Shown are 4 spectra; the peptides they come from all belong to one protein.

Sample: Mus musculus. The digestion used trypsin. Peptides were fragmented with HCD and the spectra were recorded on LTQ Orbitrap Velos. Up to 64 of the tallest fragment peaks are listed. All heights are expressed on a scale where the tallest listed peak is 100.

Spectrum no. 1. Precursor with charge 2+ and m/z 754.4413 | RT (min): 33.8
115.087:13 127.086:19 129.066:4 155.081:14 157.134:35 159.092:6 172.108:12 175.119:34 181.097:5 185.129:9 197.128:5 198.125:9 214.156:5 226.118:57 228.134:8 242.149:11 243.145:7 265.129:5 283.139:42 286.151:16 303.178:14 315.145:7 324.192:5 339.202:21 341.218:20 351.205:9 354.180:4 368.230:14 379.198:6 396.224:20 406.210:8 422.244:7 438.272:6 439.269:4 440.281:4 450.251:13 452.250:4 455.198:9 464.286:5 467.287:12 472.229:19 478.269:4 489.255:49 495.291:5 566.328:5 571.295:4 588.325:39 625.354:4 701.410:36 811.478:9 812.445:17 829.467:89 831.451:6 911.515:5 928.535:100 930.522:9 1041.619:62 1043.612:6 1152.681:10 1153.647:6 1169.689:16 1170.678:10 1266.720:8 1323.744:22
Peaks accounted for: {"internal-GP-CO": 127.086, "internal-GP": 155.081, "a(2)": 157.134, "Imm-W": 159.092, "y(1)": 175.119, "b(2)": 185.129, "internal-PQ-CO": 198.125, "a(3)": 214.156, "internal-PQ": 226.118, "internal-VQ": 228.134, "b(3)": 242.149, "internal-GPQ": 283.139, "y(2)-NH3": 286.151, "y(2)": 303.178, "internal-WQ": 315.145, "b(4)": 339.202, "internal-QLV": 341.218, "internal-IGPQ": 396.224, "internal-PQLV": 438.272, "y(3)-NH3": 472.229, "y(3)": 489.255, "internal-PQLVQ": 566.328, "y(4)-NH3": 571.295, "y(4)": 588.325, "y(10)-NH3++": 625.354, "y(5)": 701.410, "y(6)-NH3": 812.445, "y(6)": 829.467, "y(7)-NH3": 911.515, "y(7)": 928.535, "y(8)": 1041.619, "y(9)": 1169.689, "y(10)": 1266.720, "y(11)": 1323.744}
Peptide call: AIGPQLVQLVWQR (confidence 99%)

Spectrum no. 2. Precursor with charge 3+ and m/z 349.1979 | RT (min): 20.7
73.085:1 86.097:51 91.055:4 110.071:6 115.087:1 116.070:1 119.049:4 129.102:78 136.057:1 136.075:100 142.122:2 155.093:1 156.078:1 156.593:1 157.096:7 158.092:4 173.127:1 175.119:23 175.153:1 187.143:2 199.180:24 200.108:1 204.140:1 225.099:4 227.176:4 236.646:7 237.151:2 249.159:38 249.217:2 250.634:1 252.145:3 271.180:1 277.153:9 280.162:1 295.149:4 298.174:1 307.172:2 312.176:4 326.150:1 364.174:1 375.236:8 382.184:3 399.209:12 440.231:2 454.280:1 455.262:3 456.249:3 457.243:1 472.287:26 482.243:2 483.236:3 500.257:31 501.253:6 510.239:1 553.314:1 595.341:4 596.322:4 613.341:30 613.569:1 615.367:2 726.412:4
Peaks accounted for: {"Imm-L/I": 86.097, "Imm-H": 110.071, "a(2)": 129.102, "Imm-Y": 136.075, "y(2)++": 156.593, "b(2)": 157.096, "y(1)-NH3": 158.092, "y(1)": 175.119, "internal-LL-CO": 199.180, "y(3)++": 200.108, "internal-SH": 225.099, "internal-LL": 227.176, "internal-YL-CO": 249.159, "y(4)++": 250.634, "internal-YL": 277.153, "y(2)-NH3": 295.149, "y(5)++": 307.172, "y(2)": 312.176, "y(3)-NH3": 382.184, "y(3)": 399.209, "y(4)-H2O": 482.243, "y(4)-NH3": 483.236, "y(4)": 500.257, "y(5)-NH3": 596.322, "y(5)": 613.341}
Peptide call: GVYLLTSHR (confidence 99%)

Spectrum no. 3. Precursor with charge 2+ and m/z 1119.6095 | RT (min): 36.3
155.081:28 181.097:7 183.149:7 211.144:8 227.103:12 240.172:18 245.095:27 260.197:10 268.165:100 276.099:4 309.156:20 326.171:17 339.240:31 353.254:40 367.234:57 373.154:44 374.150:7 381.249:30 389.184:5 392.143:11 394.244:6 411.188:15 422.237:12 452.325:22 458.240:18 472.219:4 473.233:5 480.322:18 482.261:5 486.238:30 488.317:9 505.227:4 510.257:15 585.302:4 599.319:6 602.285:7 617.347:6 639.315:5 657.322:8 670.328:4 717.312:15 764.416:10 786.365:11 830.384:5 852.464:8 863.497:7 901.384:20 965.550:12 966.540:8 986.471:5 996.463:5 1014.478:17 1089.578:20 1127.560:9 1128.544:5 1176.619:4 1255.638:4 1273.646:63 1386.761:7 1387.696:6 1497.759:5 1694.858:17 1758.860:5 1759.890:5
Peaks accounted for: {"a(2)": 183.149, "b(2)": 211.144, "a(3)": 240.172, "y(2)": 260.197, "b(3)": 268.165, "internal-PEV": 326.171, "a(4)": 353.254, "internal-PGIV": 367.234, "internal-PM(+15.99)Q": 373.154, "b(4)": 381.249, "internal-M(+15.99)QI": 389.184, "internal-FED": 392.143, "internal-PSPE": 411.188, "a(5)": 452.325, "internal-VPM(+15.99)Q": 472.219, "b(5)": 480.322, "internal-PM(+15.99)QI": 486.238, "y(4)": 488.317, "internal-EVFE": 505.227, "internal-PSPEV": 510.257, "internal-PEVFE": 602.285, "y(5)": 617.347, "internal-PSPEVF": 657.322, "internal-PEVFED": 717.312, "y(6)": 764.416, "b(8)": 852.464, "y(7)": 863.497, "b(9)": 965.550, "y(9)": 1089.578, "y(10)": 1176.619, "y(11)-H2O": 1255.638, "y(11)": 1273.646, "y(12)": 1386.761, "y(13)-NH3": 1497.759}
Peptide call: IPGIVPM(+15.99)QIPSPEVFEDLIK (confidence 99%)

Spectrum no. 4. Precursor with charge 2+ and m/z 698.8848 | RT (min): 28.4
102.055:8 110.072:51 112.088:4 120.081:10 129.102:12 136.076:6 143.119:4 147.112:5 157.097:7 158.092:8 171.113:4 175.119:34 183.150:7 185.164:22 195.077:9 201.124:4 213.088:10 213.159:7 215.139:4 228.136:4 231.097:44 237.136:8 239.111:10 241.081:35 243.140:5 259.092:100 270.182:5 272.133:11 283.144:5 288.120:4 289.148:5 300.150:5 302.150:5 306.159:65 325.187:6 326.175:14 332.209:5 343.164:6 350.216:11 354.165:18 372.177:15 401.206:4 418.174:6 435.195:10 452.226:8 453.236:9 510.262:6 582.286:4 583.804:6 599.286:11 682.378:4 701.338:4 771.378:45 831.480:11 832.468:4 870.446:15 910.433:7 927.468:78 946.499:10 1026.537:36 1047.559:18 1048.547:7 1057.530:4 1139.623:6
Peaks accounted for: {"Imm-H": 110.072, "Imm-R-NH3": 112.088, "y(1)-NH3": 158.092, "y(1)": 175.119, "a(2)": 185.164, "b(2)": 213.159, "internal-TDA": 288.120, "y(2)": 306.159, "b(3)-H2O": 332.209, "b(3)": 350.216, "y(10)-H2O++": 583.804, "y(7)": 831.480, "y(8)": 946.499, "y(9)": 1047.559}
Peptide call: IVHTDALIIDMR (confidence 99%)
Another precursor seems to contribute: EEIVGVATFYNR, 2+, precursor 699.36. Ions: b(2) 259.092, b(3) 372.177, y(3) 452.226, y(6) 771.378, y(7) 870.446, y(8) 927.468, y(9) 1026.537, y(10) 1139.623

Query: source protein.
Retinol-binding protein 3 (Rbp3, P49194).

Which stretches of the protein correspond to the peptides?
GVYLLTSHR (534-542), AIGPQLVQLVWQR (757-769), IPGIVPMQIPSPEVFEDLIK (1009-1028), IVHTDALIIDMR (1069-1080).

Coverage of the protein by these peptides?
The covered part amounts to 54 of 1234 residues (4%).